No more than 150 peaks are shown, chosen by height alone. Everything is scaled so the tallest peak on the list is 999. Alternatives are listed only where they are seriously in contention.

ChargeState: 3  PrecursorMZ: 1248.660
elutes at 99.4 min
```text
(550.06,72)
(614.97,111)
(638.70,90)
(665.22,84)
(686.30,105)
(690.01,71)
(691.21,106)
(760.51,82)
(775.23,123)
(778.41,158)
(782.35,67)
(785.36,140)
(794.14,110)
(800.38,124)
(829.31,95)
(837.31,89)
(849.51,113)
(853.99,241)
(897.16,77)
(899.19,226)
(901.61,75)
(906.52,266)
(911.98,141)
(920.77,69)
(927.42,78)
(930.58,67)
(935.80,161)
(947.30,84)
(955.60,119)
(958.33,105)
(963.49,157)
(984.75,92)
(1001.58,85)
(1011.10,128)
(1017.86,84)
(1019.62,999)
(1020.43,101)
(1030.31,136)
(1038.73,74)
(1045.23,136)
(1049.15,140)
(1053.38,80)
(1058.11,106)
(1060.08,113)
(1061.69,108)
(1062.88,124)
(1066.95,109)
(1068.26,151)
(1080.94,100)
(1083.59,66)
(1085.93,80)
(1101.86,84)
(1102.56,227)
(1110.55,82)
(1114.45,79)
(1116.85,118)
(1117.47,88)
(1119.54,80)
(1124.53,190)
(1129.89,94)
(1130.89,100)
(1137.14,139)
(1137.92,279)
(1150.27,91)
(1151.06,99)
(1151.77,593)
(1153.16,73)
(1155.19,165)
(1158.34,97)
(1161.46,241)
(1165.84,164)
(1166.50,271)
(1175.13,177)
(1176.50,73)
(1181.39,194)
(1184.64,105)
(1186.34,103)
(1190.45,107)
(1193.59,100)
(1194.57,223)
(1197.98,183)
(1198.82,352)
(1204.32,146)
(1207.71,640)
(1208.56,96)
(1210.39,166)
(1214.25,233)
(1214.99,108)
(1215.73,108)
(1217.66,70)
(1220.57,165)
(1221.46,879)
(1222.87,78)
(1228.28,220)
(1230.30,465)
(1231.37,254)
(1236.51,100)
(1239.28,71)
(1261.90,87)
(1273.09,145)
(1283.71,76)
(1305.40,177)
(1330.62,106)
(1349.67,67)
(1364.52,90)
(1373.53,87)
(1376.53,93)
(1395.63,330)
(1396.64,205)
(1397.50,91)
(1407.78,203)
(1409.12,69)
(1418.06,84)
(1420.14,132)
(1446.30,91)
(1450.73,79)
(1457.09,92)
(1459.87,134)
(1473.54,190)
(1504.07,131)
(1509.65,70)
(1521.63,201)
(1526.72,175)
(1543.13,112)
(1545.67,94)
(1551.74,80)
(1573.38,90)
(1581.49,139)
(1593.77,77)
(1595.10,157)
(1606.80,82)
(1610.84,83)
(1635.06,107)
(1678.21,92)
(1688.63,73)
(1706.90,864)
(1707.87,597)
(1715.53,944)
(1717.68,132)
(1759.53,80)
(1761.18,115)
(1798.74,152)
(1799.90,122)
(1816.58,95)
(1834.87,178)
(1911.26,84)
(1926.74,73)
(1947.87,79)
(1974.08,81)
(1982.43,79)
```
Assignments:
mz,ion
686.30,y6
927.42,y8 +QL
1161.46,y10 +SF
1395.63,y12 +FS
1706.90,y15 +PTI
1834.87,y16 +Q
906.52,b9
899.19,b17++
955.60,b18++ +L
1068.26,b20++ +QP
1175.13,b22++ +TI
1409.12,b26++
1473.54,b27++ +Q
1715.53,b31++
1001.58,b10-H2O
1019.62,b10 or b19++
1396.64,y12 M+1
1707.87,y15 M+1
Interpretation: LDGALTHVVIPAFDIAYLQPTIFSSFQLENQPAK
Reliability: 90%
Modifications: none; Chemical formula: C175H267N41O50; Monoisotopic mass: 3742.9610 Da; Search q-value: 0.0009; Residues whose order the peaks leave open: L1-V9, I10-Y17, T21-I22, F23-S24, S25-F26, E29-Q31, P32-K34

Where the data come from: The proteins underwent trypsin digestion. Note that fragmentation was by CID. Fragment masses are of low resolution, good to about 0.5 m/z.